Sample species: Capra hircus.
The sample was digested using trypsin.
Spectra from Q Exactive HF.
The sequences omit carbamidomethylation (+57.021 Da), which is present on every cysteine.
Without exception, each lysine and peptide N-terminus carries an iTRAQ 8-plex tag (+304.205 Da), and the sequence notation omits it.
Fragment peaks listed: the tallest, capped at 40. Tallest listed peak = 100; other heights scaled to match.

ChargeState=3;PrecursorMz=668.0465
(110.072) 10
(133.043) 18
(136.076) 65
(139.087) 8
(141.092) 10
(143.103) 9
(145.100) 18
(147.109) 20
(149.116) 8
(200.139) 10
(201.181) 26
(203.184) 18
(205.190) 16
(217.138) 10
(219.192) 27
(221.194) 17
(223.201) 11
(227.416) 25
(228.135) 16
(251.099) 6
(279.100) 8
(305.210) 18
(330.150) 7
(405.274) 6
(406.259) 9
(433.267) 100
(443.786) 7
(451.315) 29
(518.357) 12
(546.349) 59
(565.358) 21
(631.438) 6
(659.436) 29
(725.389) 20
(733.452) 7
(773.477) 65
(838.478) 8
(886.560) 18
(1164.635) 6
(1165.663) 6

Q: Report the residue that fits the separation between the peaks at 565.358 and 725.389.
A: gap=160.031; residue=cysteine (C) with carbamidomethylation; residue mass=160.031

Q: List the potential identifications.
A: QILNIYDLCNK
Reliability: 0.99
Other possibilities: nothing close

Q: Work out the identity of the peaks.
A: 133.043 immonium C(cam), 136.076 immonium Y, 200.139 int LN-CO, 228.135 int LN, 305.210 tag ion, 405.274 a1, 433.267 b1, 451.315 y1, 518.357 a2, 546.349 b2, 565.358 y2, 631.438 a3, 659.436 b3, 725.389 y3, 773.477 b4, 838.478 y4, 886.560 b5, 1164.635 b7

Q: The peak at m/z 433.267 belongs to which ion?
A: Ion b1 is the peak at m/z 433.267: the first residue (Q), charge 1+.